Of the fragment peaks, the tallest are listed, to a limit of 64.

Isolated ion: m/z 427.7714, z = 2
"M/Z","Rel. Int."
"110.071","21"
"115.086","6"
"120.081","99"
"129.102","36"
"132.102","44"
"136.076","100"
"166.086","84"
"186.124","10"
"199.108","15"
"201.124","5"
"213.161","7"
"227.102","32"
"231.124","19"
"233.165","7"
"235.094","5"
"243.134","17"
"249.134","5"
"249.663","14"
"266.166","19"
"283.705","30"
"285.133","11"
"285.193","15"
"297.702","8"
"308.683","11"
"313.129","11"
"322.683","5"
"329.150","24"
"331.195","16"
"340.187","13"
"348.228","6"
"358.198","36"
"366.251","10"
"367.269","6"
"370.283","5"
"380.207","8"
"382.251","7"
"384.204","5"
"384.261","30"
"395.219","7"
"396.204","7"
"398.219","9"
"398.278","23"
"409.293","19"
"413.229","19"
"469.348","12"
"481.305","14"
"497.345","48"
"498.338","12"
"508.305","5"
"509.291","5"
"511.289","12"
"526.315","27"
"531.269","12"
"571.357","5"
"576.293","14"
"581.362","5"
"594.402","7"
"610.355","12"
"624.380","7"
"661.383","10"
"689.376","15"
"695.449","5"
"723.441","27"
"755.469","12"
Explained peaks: 132.10 y1 +L; 358.20 y3 +PE; 755.47 y7; 285.19 b3 +VGK; 384.26 b4 +V; 497.35 b5 +I; 594.40 b6 +P; 297.70 b6^2+; 723.44 b7 +E; 243.13 y2-H2O; 340.19 y3-H2O; 366.25 b4-H2O; 129.10 a2; 469.35 a5; 695.45 a7; 398.28 int. GKVI
Proposed peptide: VGKVIPEL
Assignment confidence: 50%
Alternatives: VGKVLPEL 50%
I/L variants: identical fragment masses.

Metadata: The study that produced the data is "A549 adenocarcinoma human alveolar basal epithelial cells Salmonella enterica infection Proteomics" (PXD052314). Species listed for the study: Escherichia coli and Homo sapiens. Conditions of this sample: strain: A549; material: cells. Proteolytic digestion was not part of the sample preparation. Instrument: Orbitrap Exploris 480, HCD.